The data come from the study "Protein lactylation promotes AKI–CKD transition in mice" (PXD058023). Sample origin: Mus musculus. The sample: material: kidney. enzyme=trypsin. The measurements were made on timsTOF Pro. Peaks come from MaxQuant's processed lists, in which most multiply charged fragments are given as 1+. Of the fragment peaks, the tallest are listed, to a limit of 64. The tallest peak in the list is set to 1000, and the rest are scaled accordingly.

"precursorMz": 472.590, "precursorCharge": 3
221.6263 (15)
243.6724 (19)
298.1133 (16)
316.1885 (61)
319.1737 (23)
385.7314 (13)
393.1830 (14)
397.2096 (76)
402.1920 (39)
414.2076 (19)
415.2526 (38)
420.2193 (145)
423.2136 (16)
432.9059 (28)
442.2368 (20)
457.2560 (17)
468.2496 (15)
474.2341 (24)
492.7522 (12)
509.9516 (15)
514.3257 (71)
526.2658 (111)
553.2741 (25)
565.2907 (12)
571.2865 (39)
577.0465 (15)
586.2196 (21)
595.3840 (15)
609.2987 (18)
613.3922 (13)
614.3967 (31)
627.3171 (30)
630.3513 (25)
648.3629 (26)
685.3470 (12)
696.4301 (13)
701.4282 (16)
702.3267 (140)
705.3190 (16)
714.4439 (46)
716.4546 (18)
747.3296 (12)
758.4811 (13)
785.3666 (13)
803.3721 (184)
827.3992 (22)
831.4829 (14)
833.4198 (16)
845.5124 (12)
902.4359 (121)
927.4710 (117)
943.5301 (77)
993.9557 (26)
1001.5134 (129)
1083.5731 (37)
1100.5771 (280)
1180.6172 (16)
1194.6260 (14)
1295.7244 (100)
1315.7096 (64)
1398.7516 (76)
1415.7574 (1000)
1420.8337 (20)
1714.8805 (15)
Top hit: TK[+86.0368]VVVTMEHSAK
Est. probability: 90%
Elemental formula: C61H106N16O20S
Monoisotopic mass: 1414.7490 Da
Matched intensity: 62%
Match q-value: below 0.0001
Protein's organism: Mus musculus
Neutral mass: 1414.748 Da
Residues the ladder does not order: T1-K2, H9-K12
Fragment annotation:
| m/z | ion |
|---|---|
| 1415.7574 | parent |
| 1100.5771 | y(10) |
| 803.3721 | y(7) |
| 702.3267 | y(6) |
| 1001.5134 | y(9) |
| 902.4359 | y(8) |
| 514.3257 | b(4) |
| 316.1885 | b(2) |
| 714.4439 | b(6) |
| 571.2865 | y(5) |
| 402.1920 | y(7)++ |
| 415.2526 | b(3) |
| 553.2741 | y(5)-H2O |
| 442.2368 | y(4) |
| 1180.6172 | b(10)-H2O |
| 595.3840 | b(5)-H2O |
| 221.6263 | y(4)++ |
| 393.1830 | y(7)-H2O++ |
| 785.3666 | y(7)-H2O |
| 696.4301 | b(6)-H2O |
| 613.3922 | b(5) |
| 492.7522 | y(9)-NH3++ |